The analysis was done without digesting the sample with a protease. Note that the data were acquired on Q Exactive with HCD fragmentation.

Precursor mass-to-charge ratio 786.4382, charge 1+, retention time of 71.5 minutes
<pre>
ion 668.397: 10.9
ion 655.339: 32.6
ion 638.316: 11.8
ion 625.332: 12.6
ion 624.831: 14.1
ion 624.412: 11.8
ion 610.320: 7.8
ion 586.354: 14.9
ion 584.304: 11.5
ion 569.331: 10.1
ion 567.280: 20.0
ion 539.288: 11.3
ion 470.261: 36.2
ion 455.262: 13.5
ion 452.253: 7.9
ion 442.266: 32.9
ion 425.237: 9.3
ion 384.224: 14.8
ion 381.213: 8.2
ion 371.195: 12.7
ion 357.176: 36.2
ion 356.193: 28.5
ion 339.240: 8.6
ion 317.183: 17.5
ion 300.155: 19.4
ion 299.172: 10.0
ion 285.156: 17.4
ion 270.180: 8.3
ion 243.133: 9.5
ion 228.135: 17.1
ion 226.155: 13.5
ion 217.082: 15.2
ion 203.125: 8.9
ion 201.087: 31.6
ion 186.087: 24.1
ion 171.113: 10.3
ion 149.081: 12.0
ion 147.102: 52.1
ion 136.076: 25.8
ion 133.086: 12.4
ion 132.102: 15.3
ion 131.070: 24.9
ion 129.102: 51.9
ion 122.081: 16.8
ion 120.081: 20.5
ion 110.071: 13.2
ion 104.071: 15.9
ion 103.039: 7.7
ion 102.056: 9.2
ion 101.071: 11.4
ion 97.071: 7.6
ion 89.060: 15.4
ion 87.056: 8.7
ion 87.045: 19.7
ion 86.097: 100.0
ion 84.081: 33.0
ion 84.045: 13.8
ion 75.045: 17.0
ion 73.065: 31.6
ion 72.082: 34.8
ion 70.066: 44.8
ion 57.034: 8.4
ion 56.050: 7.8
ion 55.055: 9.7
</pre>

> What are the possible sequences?
AEVGLNAL
Probability correct: 99%

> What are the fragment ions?
| m/z | ion |
|---|---|
| 72.082 | immonium V |
| 84.045 | immonium E-H2O |
| 86.097 | immonium L/I |
| 87.056 | immonium N |
| 102.056 | immonium E |
| 132.102 | y1 |
| 201.087 | b2 |
| 270.180 | internal VGL |
| 285.156 | internal GLN |
| 299.172 | y3-H2O |
| 300.155 | b3 |
| 317.183 | y3 |
| 356.193 | internal GLNA |
| 357.176 | b4 |
| 384.224 | internal VGLN |
| 442.266 | a5 |
| 452.253 | b5-H2O |
| 470.261 | b5 |
| 567.280 | b6-NH3 |
| 569.331 | y6-NH3 |
| 584.304 | b6 |
| 586.354 | y6 |
| 638.316 | b7-NH3 |
| 655.339 | b7 |

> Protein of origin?
DNA-dependent protein kinase catalytic subunit (PRKDC, P78527), residues 766 to 773.